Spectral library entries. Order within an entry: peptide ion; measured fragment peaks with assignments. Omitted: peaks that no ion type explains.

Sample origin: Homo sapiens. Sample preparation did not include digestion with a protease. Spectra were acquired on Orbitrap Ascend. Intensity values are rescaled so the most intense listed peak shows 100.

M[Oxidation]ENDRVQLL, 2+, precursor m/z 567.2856
[213.09,6] [b2-CH4SO]
[245.19,6] [y2]
[249.09,7] [a2]
[259.08,5] [b2-H2O]
[277.09,6] [b2]
[535.29,8] [p-CH4SO(2+)]
[558.77,6] [p-NH3(2+)]
[628.41,4] [y5]
[733.33,5] [a6]
[743.44,4] [y6]
[761.32,14] [b6]
[825.38,6] [b7-CH4SO]
[857.48,16] [y7]
[889.38,100] [b7]
[984.46,13] [b8-H2O]
[986.52,7] [y8]
[1002.47,31] [b8]
Estimated confidence: high

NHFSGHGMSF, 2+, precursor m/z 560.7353
[110.07,58] [Imm-H]
[120.08,43] [Imm-F]
[166.09,23] [y1]
[224.12,9] [a2]
[235.08,45] [b2-NH3]
[253.12,29] [y2]
[340.65,21] [b6(2+)]
[360.65,21] [b7-NH3(2+)]
[399.18,14] [b3]
[486.21,19] [b4]
[543.22,33] [b5]
[737.31,100] [b7]
Estimated confidence: high

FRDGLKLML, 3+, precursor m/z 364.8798
[120.08,25] [Imm-F]
[132.10,19] [y1]
[263.14,3] [y2]
[287.15,12] [b2-NH3]
[419.20,10] [b3]
[448.23,3] [a4]
[459.20,4] [b4-NH3]
[476.23,22] [b4]
[504.32,7] [y4]
[561.32,51] [a5]
[589.31,32] [b5]
[699.39,2] [b6-H2O]
[717.41,66] [b6]
[802.49,29] [a7]
[812.48,100] [b7-H2O]
[830.50,70] [b7]
[933.53,17] [a8]
[961.53,11] [b8]
Estimated confidence: high